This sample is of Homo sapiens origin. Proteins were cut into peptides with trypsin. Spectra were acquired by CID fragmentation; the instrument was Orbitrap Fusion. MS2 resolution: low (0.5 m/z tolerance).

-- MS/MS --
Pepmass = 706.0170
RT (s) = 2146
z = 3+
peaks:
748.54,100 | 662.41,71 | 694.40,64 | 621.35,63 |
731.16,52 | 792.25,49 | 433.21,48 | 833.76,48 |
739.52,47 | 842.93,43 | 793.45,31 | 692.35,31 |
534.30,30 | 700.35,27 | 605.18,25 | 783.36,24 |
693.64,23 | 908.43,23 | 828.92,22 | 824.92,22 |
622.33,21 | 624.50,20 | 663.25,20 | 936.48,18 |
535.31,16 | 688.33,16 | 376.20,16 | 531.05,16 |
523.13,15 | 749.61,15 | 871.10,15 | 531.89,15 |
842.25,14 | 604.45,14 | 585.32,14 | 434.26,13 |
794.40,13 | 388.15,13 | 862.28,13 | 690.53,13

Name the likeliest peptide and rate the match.
HRHPDEAAFFDTASTGK(+229.16)
Conf.: 0.99

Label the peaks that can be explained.
mz,ion
376.20,y1
433.21,y2
434.26,y2 iso1
534.30,y3
621.35,y4
622.33,y4 iso1
662.41,b11 2+
692.35,y5
748.54,b13 2+
792.25,b14 2+
793.45,y6
794.40,y6 iso1
842.25,b15 2+
871.10,b16 2+
908.43,y7

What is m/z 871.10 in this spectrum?
mz=871.10; ion=b16 2+; description=the first 16 residues (HRHPDEAAFFDTASTG), charge 2+

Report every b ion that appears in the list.
b11, b13, b14, b15 and b16.

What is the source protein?
Fibrinogen alpha chain (FGA, P02671), residues 511 to 527.

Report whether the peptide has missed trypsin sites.
1 in total, after R2.